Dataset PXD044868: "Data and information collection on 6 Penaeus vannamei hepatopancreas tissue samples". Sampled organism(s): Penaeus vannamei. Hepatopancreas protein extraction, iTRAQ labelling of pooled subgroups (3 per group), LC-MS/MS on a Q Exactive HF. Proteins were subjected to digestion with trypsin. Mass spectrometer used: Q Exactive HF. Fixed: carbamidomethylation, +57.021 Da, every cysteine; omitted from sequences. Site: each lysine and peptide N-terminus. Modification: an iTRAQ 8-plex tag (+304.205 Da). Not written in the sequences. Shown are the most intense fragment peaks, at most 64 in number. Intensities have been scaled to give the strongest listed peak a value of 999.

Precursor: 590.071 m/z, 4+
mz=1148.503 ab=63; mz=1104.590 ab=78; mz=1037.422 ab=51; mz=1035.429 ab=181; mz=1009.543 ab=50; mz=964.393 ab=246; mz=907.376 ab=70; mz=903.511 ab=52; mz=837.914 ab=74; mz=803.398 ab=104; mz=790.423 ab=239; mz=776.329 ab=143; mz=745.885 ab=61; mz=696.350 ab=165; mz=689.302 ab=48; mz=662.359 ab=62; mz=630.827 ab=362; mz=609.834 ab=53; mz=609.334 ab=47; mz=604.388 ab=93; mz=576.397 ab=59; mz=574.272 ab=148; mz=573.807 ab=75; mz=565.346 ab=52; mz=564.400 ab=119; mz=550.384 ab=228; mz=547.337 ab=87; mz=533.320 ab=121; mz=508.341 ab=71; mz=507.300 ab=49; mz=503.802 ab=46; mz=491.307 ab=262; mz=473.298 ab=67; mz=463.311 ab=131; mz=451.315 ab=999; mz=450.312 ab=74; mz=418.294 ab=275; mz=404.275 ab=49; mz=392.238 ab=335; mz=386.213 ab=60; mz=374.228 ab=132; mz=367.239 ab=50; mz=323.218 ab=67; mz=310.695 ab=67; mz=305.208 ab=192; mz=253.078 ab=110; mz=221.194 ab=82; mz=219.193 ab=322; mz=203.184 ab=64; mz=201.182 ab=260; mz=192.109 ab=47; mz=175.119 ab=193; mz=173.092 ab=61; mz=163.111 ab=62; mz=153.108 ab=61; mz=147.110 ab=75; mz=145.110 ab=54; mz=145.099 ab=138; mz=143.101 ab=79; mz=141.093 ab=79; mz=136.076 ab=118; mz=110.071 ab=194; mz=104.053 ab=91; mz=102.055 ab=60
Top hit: IEFSLDHNMVDSTIK
Conf.: 0.99
Not ruled out: none
Modifications: only the fixed ones | Elemental formula: C90[13C]14H169N25[15N]2O32S | Calculated mass: 2356.2558 Da | Species: Penaeus vannamei | Neutral mass: 2356.255 Da | Residues the ladder does not order: F3-D6, S12-T13
Marked peaks:
451.315  y1
564.400  y2
418.294  b1
547.337  b2
1009.543  b6
573.807  b7 2+
630.827  b8 2+
696.350  b9 2+
745.885  b10 2+
803.398  b11 2+
837.914  b12-H2O 2+
102.055  imm. E
104.053  imm. M
110.071  imm. H